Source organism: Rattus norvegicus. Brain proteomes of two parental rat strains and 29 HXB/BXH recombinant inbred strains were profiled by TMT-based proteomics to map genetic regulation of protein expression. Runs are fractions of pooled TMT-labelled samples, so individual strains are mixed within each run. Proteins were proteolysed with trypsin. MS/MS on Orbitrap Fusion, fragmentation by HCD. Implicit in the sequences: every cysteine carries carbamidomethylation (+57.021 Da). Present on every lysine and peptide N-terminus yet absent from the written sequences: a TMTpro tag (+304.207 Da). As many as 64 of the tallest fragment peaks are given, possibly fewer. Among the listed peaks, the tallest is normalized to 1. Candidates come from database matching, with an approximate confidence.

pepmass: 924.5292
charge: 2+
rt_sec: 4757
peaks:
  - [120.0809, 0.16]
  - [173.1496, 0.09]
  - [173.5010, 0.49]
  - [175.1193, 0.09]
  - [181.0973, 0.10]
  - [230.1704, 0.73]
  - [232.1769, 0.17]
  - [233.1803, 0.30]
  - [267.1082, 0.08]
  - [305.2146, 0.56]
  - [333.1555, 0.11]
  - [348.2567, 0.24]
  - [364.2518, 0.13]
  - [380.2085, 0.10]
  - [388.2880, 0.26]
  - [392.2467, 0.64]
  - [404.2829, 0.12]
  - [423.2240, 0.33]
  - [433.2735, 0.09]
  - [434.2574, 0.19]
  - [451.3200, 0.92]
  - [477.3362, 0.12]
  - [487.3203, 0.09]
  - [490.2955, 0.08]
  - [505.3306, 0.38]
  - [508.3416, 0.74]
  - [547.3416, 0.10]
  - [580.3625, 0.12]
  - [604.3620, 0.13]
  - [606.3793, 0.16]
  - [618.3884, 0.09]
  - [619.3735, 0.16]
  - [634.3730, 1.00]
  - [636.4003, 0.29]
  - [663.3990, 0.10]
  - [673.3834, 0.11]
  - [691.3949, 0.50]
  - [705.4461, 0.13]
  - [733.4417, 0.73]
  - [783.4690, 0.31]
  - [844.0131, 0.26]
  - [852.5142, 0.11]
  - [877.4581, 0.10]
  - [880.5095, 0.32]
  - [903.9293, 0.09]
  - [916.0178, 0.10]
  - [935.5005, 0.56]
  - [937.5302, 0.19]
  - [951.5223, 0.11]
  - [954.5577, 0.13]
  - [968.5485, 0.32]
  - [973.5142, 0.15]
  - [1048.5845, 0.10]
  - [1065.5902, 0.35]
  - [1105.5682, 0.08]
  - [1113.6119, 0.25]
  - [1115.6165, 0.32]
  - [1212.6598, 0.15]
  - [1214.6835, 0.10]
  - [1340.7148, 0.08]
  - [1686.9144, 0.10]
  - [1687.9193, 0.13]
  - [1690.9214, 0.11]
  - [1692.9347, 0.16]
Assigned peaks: 120.0809: imm. F; 305.2146: tag ion; 333.1555: FGQ internal; 364.2518: a1; 392.2467: b1; 451.3200: y1; 477.3362: a2; 487.3203: b2-18; 505.3306: b2; 508.3416: y2; 606.3793: a3; 618.3884: y3-18; 619.3735: y3-17; 634.3730: b3; 636.4003: y3; 705.4461: a4; 733.4417: b4; 783.4690: y4; 852.5142: a5; 880.5095: b5; 916.0178: precursor-17^2; 937.5302: b6; 951.5223: y6-17; 968.5485: y6; 1065.5902: b7; 1115.6165: y7; 1212.6598: b8; 1214.6835: y8; 1340.7148: b9
Peptide call: SIEVFGQFQGK
Confidence: 99%
Also possible: none found
Chemical formula: C73[13C]14H136N16[15N]4O23
Monoisotopic mass: 1847.0438 Da
Precursor error: +0.0 ppm
Intensity explained: 57%
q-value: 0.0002
Protein: Complement component C9 (C9, Q62930)
Protein positions: 64-74
Protein's organism: Rattus norvegicus